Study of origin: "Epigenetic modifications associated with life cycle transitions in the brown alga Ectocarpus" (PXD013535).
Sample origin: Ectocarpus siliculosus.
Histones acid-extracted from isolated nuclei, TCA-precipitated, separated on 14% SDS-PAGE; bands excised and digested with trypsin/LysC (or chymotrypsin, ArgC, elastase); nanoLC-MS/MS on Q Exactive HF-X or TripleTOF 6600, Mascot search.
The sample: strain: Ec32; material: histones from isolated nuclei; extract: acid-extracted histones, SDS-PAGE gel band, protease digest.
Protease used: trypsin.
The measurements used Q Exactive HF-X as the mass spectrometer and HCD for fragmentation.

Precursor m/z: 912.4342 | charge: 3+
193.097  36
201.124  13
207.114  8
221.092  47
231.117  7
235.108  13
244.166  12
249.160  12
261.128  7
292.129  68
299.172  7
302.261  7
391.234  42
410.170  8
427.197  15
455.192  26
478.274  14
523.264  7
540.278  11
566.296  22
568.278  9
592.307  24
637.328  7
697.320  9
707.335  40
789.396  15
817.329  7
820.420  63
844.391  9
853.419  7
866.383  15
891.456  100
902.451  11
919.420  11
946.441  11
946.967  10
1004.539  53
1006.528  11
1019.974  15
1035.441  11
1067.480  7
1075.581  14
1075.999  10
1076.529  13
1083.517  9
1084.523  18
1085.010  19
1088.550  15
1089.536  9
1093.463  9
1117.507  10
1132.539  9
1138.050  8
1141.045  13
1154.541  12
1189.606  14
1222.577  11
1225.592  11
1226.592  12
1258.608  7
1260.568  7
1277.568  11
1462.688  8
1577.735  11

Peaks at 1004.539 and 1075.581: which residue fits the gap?
The separation is 71.042, consistent with alanine (A) at residue mass 71.037.

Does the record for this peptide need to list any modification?
No, there is none to report.

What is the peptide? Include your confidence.
  GYAYIEFADKDGSENALALDNSPFK, probability 0.99

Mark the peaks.
391.234 y_3, 478.274 y_4, 592.307 y_5, 707.335 y_6, 820.420 y_7, 891.456 y_8, 1004.539 y_9, 1075.581 y_10, 1189.606 y_11, 1577.735 y_15, 853.419 y_16++, 946.441 y_18++, 1019.974 y_19++, 1084.523 y_20++, 1141.045 y_21++, 1222.577 y_22++, 221.092 b_2, 292.129 b_3, 455.192 b_4, 568.278 b_5, 697.320 b_6, 844.391 b_7, 866.383 b_16++, 1075.999 y_20-NH3++, 1132.539 y_21-NH3++, 193.097 a_2, 427.197 a_4, 540.278 a_5, 207.114 YA-CO internal, 235.108 YA internal, 299.172 NAL internal

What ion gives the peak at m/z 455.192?
The annotation at m/z 455.192 is b_4, which stands for the first 4 residues (GYAY), charge 1+.

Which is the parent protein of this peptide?
Similar to Polyadenylate-binding protein 2 (Poly(A)-binding protein 2) (Poly(A)-binding protein II) (PABII) (Polyadenylate-binding nuclear protein 1) (Nuclear poly(A)-binding protein 1) (Esi_0016_0160, D7FLM6), residues 165 to 189.